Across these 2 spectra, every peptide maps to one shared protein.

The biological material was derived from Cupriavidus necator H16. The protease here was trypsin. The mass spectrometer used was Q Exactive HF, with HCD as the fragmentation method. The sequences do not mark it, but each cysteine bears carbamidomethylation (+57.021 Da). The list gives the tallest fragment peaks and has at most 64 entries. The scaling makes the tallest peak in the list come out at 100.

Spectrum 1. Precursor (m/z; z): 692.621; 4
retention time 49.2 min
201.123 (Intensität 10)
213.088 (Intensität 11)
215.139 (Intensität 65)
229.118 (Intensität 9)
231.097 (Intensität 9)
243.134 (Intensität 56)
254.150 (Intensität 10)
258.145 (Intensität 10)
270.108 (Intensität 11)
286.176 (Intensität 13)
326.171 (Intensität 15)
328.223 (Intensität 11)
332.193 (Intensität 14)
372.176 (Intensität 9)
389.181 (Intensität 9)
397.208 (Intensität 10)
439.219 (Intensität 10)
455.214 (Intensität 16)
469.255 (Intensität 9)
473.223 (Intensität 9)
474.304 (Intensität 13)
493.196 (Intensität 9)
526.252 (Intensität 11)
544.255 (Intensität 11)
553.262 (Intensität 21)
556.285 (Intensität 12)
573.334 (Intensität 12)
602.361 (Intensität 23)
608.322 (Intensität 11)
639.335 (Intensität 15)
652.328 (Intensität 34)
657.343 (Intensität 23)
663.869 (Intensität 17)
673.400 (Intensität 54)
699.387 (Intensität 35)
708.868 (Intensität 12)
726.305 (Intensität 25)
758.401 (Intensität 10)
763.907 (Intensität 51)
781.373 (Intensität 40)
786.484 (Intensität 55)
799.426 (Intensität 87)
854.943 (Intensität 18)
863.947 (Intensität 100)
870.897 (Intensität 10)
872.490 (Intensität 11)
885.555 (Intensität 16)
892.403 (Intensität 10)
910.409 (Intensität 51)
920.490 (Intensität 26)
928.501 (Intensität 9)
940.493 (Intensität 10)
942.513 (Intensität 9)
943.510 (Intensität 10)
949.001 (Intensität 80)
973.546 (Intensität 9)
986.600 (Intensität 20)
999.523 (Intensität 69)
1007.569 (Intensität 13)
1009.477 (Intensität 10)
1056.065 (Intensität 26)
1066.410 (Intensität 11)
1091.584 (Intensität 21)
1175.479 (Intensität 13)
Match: IEETLALTGLEAEAYRPAGLLSHGQK
Match confidence: 99%
Runners-up: none
Annotation:
y3	332.193
y4	469.255
y5	556.285
y10	1007.569
y12++	663.869
y13++	699.387
y14++	763.907
y15++	799.426
y16++	863.947
y17++	920.490
y18++	949.001
y19++	999.523
y20++	1056.065
y21++	1091.584
b2	243.134
b3	372.176
b4	473.223
b6	657.343
b9	928.501
y2-NH3	258.145
y11-H2O++	573.334
y16-H2O++	854.943
y18-NH3++	940.493
b4-H2O	455.214
b6-H2O	639.335
a2	215.139
int LS	201.123
int ET-H2O	213.088
int ET	231.097
int TLA	286.176

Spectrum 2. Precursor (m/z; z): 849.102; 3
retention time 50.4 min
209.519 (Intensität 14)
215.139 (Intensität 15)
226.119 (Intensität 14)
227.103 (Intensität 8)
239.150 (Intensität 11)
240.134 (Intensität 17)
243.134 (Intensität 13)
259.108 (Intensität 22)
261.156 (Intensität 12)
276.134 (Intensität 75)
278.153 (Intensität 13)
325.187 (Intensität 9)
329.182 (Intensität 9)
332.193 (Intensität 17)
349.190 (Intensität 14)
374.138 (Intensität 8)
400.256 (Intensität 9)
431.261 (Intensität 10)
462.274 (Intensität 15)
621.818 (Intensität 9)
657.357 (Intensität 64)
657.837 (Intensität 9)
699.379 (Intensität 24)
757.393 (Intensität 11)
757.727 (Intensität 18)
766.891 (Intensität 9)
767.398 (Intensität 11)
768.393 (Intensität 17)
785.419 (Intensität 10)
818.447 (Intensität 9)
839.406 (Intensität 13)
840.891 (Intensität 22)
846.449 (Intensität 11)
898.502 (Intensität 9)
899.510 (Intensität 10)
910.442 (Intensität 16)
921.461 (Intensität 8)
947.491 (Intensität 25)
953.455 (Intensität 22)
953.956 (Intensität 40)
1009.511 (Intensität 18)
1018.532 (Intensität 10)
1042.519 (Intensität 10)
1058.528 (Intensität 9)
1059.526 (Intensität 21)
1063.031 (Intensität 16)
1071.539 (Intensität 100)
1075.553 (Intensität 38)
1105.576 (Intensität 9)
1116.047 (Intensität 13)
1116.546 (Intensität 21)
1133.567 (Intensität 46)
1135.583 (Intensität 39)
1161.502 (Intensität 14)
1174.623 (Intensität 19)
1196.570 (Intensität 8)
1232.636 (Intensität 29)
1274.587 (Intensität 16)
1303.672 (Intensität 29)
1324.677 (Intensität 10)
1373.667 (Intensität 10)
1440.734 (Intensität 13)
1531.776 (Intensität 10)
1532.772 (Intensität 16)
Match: FQKPTVFEQHAVWENLELAMK
Match confidence: 99%
Runners-up: none
Annotation:
y2	278.153
y3	349.190
y4	462.274
y7	818.447
y8	947.491
y9	1133.567
y10	1232.636
y11	1303.672
y12	1440.734
y18++	1071.539
y19++	1135.583
y19+++	757.393
b2	276.134
b9	1105.576
b10++	621.818
b15++	921.461
b17++	1042.519
y9-NH3	1116.546
y18-NH3++	1063.031
b2-NH3	259.108
y19+++ 13C	757.727
Likely also present: IEADFRFPYLAHAPM(+15.99)EPLNCTLQPEVAGGK, charge 4, m/z 847.67; its peaks: b2 243.134, y3 261.156, y4 332.193, y5 431.261, y7 657.357, y8 785.419, y9 898.502, b13 1531.776

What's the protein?
ABC-type transporter, ATPase component: HAAT family (urtD, Q0KCQ2).

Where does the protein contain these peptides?
FQKPTVFEQHAVWENLELAMK (120-140), IEETLALTGLEAEAYRPAGLLSHGQK (161-186).

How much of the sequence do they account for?
47 of 282 residues covered (17%).